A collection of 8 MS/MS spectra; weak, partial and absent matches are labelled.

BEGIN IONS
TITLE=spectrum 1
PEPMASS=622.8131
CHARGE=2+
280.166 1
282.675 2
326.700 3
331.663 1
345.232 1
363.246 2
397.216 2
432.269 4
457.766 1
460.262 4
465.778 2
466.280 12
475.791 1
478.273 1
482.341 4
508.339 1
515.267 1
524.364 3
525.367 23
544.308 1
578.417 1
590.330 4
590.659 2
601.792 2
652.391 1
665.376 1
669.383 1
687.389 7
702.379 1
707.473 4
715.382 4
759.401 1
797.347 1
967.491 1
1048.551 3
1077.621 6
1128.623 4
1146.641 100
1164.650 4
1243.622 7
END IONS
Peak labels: 345.232 = b3-H3PO4 | 432.269 = y4 | 460.262 = b4-H3PO4 | 590.330 = y6 | 669.383 = y7-H2O | 687.389 = y7 | 715.382 = b7-H3PO4 | 1077.621 = y10
Hits: {"S[Phospho]LR[Label:13C(6)]DPASPPGR[Label:13C(6)]": "likely", "SLR[Label:13C(6)]DPAS[Phospho]PPGR[Label:13C(6)]": "unlikely"}
Neutral mass: 1243.612 Da

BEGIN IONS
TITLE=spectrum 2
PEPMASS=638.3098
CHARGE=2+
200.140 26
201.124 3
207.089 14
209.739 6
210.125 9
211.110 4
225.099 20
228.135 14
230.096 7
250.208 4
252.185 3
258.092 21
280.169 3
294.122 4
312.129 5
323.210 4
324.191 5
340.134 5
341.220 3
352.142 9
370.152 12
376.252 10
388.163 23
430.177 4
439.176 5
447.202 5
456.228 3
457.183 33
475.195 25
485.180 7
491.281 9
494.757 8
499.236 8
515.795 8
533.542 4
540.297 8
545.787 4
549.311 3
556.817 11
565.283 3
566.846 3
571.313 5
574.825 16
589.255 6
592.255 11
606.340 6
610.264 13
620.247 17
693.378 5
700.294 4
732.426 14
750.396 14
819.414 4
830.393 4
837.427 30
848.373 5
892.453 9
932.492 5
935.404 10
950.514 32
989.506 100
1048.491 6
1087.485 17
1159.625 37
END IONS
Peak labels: 200.140 = a2 | 210.125 = b2-H2O | 211.110 = b2-NH3 | 228.135 = b2 | 252.185 = y2 | 323.210 = b3-H2O | 324.191 = b3-NH3 | 341.220 = b3 | 565.283 = y11-H2O(2+) | 606.340 = y6-H3PO4 | 693.378 = y7-H3PO4 | 750.396 = y8-H3PO4 | 837.427 = y9-H3PO4 | 848.373 = y8 | 935.404 = y9 | 950.514 = y10-H3PO4 | 1048.491 = y10
Hits: {"QVLSGSGES[Phospho]VTK[Label:2H(4)]": "likely", "QVLSGS[Phospho]GESVTK[Label:2H(4)]": "unlikely", "QVLSGSGESVT[Phospho]K[Label:2H(4)]": "unlikely"}
Neutral mass: 1274.605 Da

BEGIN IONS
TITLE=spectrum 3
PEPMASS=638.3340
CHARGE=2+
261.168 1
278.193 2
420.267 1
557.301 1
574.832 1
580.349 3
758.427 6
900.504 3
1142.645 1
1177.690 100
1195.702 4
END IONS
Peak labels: 261.168 = y2-NH3 | 278.193 = y2 | 420.267 = b4 | 557.301 = y9-H2O(2+) | 758.427 = y7-H3PO4 | 900.504 = b9-H3PO4
Hits: {"GSIR[Label:13C(6)]PS[Phospho]ISNPR[Label:13C(6)]": "unlikely", "GSIR[Label:13C(6)]PSIS[Phospho]NPR[Label:13C(6)]": "unlikely"}
Neutral mass: 1274.653 Da

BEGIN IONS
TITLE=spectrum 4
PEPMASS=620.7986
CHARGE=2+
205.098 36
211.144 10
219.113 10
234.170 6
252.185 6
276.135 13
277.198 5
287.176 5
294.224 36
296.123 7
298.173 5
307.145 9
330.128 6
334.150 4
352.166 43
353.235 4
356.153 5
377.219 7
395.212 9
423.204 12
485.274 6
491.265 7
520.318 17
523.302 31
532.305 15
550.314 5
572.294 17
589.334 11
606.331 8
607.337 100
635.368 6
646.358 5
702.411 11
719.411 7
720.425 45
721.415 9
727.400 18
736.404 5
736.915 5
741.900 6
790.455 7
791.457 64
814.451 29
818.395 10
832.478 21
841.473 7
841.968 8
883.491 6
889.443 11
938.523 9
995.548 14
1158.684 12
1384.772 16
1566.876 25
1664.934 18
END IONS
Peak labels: 205.098 = b2 | 219.113 = internal-FA | 252.185 = y2 | 276.135 = internal-GFA | 334.150 = b3-H2O | 352.166 = b3 | 353.235 = y3 | 395.212 = a4 | 423.204 = b4 | 550.314 = y5-H3PO4 | 607.337 = y6-H3PO4 | 720.425 = y7-H3PO4 | 791.457 = y8-H3PO4 | 818.395 = y7 | 889.443 = y8 | 938.523 = y9-H3PO4 | 995.548 = y10-H3PO4
Hits: {"FGFAIGS[Phospho]QTTK[Label:2H(4)]": "probable"}
Backbone bonds with an ion: 5 of 10; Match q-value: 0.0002; Neutral mass: 1239.583 Da; Order taken from the database: F1-G2, I5-Q8, T10-K11

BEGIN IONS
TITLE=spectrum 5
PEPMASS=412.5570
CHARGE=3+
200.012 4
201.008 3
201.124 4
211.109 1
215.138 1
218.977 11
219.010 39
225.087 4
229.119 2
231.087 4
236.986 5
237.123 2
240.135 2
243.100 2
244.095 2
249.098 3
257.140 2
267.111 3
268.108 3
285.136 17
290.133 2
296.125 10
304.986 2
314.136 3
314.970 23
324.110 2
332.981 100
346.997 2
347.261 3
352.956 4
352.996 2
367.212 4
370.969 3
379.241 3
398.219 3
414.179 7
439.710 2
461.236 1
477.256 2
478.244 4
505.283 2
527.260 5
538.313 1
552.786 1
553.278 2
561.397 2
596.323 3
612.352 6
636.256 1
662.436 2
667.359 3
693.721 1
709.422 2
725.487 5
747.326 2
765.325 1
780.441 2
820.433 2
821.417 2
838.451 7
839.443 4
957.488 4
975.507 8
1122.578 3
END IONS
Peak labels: 367.212 = y3 | 398.219 = b3 | 477.256 = y4-H2O | 478.244 = y4-NH3 | 527.260 = b4 | 552.786 = y9-H2O(2+) | 553.278 = y9-NH3(2+) | 596.323 = y5 | 820.433 = y7-H2O | 821.417 = y7-NH3 | 838.451 = y7 | 957.488 = y8-H2O | 975.507 = y8 | 1122.578 = y9
Hits: {"IFHELTQTDK[Label:2H(4)]": "probable"}
Backbone bonds with an ion: 6 of 9; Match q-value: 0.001; Neutral mass: 1234.649 Da; Order taken from the database: T6-Q7, T8-K10

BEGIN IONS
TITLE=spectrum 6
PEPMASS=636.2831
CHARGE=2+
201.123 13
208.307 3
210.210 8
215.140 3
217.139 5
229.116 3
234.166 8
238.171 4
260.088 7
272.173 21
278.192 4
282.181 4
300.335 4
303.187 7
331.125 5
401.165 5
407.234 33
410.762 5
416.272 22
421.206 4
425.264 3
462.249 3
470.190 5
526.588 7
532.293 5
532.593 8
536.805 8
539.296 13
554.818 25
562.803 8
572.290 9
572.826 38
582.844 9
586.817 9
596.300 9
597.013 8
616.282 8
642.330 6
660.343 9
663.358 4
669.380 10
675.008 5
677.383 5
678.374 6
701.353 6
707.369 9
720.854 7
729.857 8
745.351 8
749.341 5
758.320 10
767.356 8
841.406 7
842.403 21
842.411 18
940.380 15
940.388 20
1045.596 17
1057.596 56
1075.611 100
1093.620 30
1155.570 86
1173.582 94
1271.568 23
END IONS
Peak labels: 217.139 = b2-NH3 | 234.166 = b2 | 303.187 = b3-H3PO4 | 401.165 = b3 | 407.234 = y3 | 416.272 = b4-H3PO4 | 660.343 = y6-H3PO4 | 758.320 = y6 | 767.356 = b7-H3PO4
Hits: {"AR[Label:13C(6)]S[Phospho]LPSS[Phospho]PER[Label:13C(6)]": "possible", "AR[Label:13C(6)]S[Phospho]LPS[Phospho]SPER[Label:13C(6)]": "unlikely"}
Neutral mass: 1270.552 Da

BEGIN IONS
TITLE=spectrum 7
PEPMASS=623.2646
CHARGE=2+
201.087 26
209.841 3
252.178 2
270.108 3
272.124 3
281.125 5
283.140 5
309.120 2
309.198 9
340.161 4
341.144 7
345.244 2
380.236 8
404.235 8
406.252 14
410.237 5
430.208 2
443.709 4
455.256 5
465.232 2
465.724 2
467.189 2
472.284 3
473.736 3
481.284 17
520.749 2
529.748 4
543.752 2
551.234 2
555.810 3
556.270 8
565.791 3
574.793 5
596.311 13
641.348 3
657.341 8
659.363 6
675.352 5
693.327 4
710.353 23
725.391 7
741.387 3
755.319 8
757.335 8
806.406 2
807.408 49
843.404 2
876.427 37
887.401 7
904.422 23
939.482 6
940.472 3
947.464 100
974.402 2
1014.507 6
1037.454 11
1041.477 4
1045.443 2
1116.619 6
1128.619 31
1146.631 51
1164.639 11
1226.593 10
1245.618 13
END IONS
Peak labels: 201.087 = b2 | 252.178 = y2 | 272.124 = b3 | 309.198 = y3 | 341.144 = b4-H3PO4 | 380.236 = y4 | 481.284 = y5 | 596.311 = y6 | 693.327 = y7-NH3 | 710.353 = y7 | 807.408 = y8 | 876.427 = y9-H3PO4 | 947.464 = y10-H3PO4 | 974.402 = y9 | 1045.443 = y10
Hits: {"AEAS[Phospho]PNDTAGAR[Label:13C(6)]": "confident"}
Backbone bonds with an ion: 9 of 11; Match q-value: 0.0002; Neutral mass: 1244.515 Da; Order taken from the database: A1-E2, A11-R12

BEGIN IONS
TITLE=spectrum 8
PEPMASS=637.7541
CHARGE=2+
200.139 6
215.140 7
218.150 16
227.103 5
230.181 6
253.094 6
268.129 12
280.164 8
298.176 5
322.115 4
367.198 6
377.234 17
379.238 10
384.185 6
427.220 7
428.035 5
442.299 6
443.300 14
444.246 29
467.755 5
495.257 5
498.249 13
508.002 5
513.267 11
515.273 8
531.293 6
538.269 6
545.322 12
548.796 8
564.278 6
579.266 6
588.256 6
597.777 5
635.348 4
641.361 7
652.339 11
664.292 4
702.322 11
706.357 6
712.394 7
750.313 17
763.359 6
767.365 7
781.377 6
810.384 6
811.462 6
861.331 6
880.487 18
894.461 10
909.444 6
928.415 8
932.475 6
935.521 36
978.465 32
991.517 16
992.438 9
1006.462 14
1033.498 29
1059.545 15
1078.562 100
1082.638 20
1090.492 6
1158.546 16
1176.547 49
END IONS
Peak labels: 280.164 = b3-H2O | 298.176 = b3 | 377.234 = y3 | 427.220 = b4 | 564.278 = b5 | 750.313 = y6-H3PO4 | 992.438 = y8-H3PO4
Hits: {"SPLEHS[Phospho]S[Phospho]PEK[Label:2H(4)]": "likely"}
Neutral mass: 1273.494 Da

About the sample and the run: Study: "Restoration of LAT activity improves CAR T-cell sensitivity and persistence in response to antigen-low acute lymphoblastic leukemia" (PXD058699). The sample material stems from Homo sapiens. Protease: trypsin. Mass spectrometer: Q Exactive HF-X. Fragment m/z values are singly charged equivalents where a charge could be assigned, and as recorded otherwise.